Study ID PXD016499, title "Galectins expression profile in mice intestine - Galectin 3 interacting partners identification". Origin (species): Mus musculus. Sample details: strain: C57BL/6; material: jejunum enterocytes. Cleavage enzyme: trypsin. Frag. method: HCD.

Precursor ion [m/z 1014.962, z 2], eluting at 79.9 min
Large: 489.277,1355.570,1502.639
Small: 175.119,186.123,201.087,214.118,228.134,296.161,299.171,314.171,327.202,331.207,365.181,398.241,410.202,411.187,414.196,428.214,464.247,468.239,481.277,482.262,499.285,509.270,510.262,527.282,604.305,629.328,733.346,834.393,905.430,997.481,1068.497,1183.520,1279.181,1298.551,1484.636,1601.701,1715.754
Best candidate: EALNVFGDDYATEDGTGVR 99%
Theoretical neutral mass: 2027.9072 Da | Matched intensity: 89% | Taxon: Mus musculus | Precursor neutral mass: 2027.909 Da
Fragment annotation:
175.119	y1
186.123	int(NV-28)
201.087	b2
214.118	int(NV)
228.134	int(LN)
296.161	b3-18
299.171	int(ALN)
314.171	b3
327.202	int(LNV)
331.207	y3
398.241	int(ALNV)
410.202	b4-18
411.187	b4-17
428.214	b4
489.277	y5
499.285	a5
509.270	b5-18
527.282	b5
604.305	y6
733.346	y7
834.393	y8
905.430	y9
1068.497	y10
1183.520	y11
1298.551	y12
1355.570	y13
1484.636	y14-18
1502.639	y14
1601.701	y15
1715.754	y16